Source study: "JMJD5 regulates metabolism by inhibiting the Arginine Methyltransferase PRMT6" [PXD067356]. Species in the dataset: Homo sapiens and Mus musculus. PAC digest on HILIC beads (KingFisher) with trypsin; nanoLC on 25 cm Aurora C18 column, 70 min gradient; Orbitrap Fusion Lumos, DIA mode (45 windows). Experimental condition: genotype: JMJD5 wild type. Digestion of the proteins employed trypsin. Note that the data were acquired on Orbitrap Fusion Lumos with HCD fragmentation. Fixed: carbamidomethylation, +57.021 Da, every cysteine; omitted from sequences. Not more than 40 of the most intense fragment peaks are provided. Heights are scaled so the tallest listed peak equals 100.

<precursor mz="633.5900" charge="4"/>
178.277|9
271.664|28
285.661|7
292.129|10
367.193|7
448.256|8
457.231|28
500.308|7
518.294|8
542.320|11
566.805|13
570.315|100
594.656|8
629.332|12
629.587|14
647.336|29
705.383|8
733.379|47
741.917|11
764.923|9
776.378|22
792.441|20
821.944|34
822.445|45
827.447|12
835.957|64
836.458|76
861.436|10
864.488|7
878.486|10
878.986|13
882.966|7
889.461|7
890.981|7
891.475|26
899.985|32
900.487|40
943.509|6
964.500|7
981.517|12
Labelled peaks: 285.661 b4++, 292.129 internal YQ, 367.193 b5++, 457.231 b3, 518.294 y4, 542.320 a4, 570.315 b4, 629.332 precursor-NH3++++, 629.587 precursor-NH3++++ isotope, 647.336 y5, 705.383 a5, 733.379 b5, 741.917 y12++, 764.923 b12++, 776.378 y6, 792.441 y13++, 821.944 b13++, 822.445 b13++ isotope, 827.447 y14-NH3++, 835.957 y14++, 836.458 y14++ isotope, 861.436 b6, 878.486 b14++, 878.986 b14++ isotope, 889.461 y7, 890.981 y15-H2O++, 891.475 y15-NH3++, 899.985 y15++, 900.487 y15++ isotope, 981.517 y16++
First choice: RNWLYQSTLRPLNLEEENKK - confident
Modifications: none
Formula: C112H179N33O34
Theoretical neutral mass: 2530.3292 Da
Error: +0.7 ppm
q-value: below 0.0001
Protein: Rho GTPase-activating protein SYDE2 (SYDE2, Q5VT97)
Neutral mass: 2530.331 Da
Stretches of unproven order: R1-W3, L9-L12, E17-K20